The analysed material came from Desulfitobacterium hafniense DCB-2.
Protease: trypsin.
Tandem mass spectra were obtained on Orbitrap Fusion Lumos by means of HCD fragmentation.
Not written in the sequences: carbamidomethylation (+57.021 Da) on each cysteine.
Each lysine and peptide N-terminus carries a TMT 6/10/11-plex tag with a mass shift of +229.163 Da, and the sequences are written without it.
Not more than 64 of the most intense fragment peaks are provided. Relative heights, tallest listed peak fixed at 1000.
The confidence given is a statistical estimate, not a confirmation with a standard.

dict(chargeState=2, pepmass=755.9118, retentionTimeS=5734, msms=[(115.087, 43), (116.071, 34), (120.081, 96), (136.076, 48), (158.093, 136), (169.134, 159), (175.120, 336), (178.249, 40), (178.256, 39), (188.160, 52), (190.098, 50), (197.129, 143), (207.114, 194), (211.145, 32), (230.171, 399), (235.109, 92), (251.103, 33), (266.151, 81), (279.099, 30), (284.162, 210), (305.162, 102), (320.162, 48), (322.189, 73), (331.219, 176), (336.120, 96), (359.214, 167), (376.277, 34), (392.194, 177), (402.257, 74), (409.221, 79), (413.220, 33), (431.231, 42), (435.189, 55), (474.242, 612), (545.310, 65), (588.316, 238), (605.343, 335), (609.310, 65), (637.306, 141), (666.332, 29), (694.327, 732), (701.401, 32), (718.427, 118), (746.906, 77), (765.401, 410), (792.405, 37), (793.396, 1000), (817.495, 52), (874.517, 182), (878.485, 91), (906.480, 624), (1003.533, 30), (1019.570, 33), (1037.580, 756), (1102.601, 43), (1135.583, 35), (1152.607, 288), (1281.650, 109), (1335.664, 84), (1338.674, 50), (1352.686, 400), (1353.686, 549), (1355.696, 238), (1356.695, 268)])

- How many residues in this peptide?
  11 residues.

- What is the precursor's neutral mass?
  1509.809 Da. Working: subtract the proton mass 1.00728 from the m/z, then multiply by 2.

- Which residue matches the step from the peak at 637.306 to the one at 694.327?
  Gap 57.021: glycine (G), residue mass 57.021.

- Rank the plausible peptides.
  1) EDYGVIPVSFR	99%

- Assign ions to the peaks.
  m/z 175.12: y1 +R
m/z 322.19: y2 +F
m/z 409.22: y3 +S
m/z 605.34: y5 +PV
m/z 718.43: y6 +I
m/z 817.50: y7 +V
m/z 874.52: y8 +G
m/z 1037.58: y9 +Y
m/z 1152.61: y10 +D
m/z 359.21: b1 +E
m/z 474.24: b2 +D
m/z 637.31: b3 +Y
m/z 694.33: b4 +G
m/z 793.40: b5 +V
m/z 906.48: b6 +I
m/z 1003.53: b7 +P
m/z 1102.60: b8 +V
m/z 158.09: y1-NH3
m/z 305.16: y2-NH3
m/z 392.19: y3-NH3
m/z 588.32: y5-NH3
m/z 701.40: y6-NH3
m/z 1019.57: y9-H2O
m/z 1135.58: y10-NH3
m/z 331.22: a1
m/z 609.31: a3
m/z 666.33: a4
m/z 765.40: a5
m/z 878.49: a6
m/z 746.91: precursor-H2O++
m/z 169.13: internal PV-CO
m/z 197.13: internal PV
m/z 207.11: internal SF-CO
m/z 211.15: internal IP
m/z 235.11: internal SF
m/z 251.10: internal DY-CO
m/z 266.15: internal PVS-H2O
m/z 279.10: internal DY
m/z 284.16: internal PVS
m/z 320.16: internal YGV
m/z 336.12: internal DYG
m/z 431.23: internal PVSF
m/z 435.19: internal DYGV
m/z 120.08: imm(F)
m/z 136.08: imm(Y)
m/z 230.17: intact tag

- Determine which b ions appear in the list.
  b1, b2, b3, b4, b5, b6, b7 and b8.